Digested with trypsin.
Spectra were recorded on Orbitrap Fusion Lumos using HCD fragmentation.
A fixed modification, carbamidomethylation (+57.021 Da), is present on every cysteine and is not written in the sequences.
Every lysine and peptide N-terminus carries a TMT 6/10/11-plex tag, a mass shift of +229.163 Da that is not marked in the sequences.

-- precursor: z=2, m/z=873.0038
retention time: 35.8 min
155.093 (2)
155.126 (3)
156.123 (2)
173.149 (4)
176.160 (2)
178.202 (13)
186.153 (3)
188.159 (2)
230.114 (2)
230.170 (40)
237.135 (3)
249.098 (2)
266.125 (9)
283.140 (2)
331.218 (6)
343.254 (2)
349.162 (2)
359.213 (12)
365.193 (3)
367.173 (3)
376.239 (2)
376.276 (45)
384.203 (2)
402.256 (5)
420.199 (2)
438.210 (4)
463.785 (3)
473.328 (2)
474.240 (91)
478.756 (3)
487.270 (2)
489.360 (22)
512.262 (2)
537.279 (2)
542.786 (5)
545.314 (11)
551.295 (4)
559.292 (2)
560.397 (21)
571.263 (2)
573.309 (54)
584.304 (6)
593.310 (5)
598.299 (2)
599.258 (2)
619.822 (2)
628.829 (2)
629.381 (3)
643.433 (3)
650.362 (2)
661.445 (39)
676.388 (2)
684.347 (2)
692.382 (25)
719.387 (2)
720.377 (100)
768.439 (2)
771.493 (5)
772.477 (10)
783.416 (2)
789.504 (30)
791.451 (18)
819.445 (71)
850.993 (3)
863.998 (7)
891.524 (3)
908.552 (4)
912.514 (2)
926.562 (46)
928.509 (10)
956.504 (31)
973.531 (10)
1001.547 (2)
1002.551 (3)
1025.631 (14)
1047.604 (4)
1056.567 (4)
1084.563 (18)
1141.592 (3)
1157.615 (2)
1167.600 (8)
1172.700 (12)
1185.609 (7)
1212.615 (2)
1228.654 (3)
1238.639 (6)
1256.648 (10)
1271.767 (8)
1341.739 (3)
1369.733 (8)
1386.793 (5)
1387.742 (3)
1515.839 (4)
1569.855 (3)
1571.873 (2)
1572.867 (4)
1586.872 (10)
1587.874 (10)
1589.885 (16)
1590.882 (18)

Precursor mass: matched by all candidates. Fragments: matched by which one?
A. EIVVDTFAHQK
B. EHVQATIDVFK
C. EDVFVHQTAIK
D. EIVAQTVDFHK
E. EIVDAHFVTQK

Pick C, EDVFVHQTAIK. How many b and y ions match? 4 for A, 4 for B, 25 for C, 4 for D and 4 for E.

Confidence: confident
Annotation: internal QT at 230.114, cleaved tag at 230.170, internal VH at 237.135, internal HQ at 266.125, a1 at 331.218, internal HQT-H2O at 349.162, b1 at 359.213, internal VHQ at 365.193, internal HQT at 367.173, y1 at 376.276, internal FVH at 384.203, internal HQTA at 438.210, y6^2+ at 463.785, b2 at 474.240, b6^2+ at 478.756, y2 at 489.360, internal FVHQ at 512.262, b7^2+ at 542.786, a3 at 545.314, y3 at 560.397, b3 at 573.309, b8-H2O^2+ at 584.304, b8^2+ at 593.310, b9-H2O^2+ at 619.822, b9^2+ at 628.829, y4-H2O at 643.433, y4 at 661.445, a4 at 692.382, b4 at 720.377, y5-H2O at 771.493, y5-NH3 at 772.477, y5 at 789.504, a5 at 791.451, b5 at 819.445, parent-H2O^2+ at 863.998, y6-H2O at 908.552, y6 at 926.562, a6 at 928.509, b6 at 956.504, y7 at 1025.631, a7 at 1056.567, b7 at 1084.563, a8 at 1157.615, b8-H2O at 1167.600, y8 at 1172.700, b8 at 1185.609, a9 at 1228.654, b9-H2O at 1238.639, b9 at 1256.648, y9 at 1271.767, a10 at 1341.739, b10 at 1369.733, y10 at 1386.793